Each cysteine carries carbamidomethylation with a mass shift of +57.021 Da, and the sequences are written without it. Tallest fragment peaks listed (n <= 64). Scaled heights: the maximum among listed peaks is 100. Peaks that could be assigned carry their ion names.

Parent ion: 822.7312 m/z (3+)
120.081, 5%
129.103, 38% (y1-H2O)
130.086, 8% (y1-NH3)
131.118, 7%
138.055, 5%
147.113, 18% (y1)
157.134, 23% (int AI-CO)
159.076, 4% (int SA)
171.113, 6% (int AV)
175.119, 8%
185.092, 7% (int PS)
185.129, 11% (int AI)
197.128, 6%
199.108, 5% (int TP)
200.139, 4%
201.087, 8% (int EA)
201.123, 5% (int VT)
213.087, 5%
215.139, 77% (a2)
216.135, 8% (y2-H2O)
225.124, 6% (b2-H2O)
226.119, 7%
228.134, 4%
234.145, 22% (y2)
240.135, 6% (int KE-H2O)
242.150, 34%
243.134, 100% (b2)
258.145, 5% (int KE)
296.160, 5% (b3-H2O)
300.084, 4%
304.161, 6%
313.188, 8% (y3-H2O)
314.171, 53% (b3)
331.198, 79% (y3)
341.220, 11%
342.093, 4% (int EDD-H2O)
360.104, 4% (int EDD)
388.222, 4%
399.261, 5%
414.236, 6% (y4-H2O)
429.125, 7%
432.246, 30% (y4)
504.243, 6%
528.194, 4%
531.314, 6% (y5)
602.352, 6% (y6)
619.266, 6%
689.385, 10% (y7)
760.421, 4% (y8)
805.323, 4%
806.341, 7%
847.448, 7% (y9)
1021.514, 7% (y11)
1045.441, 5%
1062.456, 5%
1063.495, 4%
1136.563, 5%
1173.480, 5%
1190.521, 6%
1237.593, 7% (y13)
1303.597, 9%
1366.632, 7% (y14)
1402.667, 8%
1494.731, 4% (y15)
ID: LEAIEDDSVKETDSSSASAVTPSK (99%)
Calculated mass: 2465.1657 Da
Matched intensity: 76%
Bond coverage: 15 of 23
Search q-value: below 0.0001
Protein match: Ubiquitin carboxyl-terminal hydrolase (USP14, A0ABI7WMJ3)
Species: Felis catus
Order not fixed by the main ion series: L1-E2, I4-V9, T12-D13

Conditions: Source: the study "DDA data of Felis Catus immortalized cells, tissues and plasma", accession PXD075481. Organism: Felis catus. Recorded for this sample: material: brain tissue; health: healthy. The protein sample was treated with trypsin for digestion. Which instrument and fragmentation? Q Exactive HF and HCD.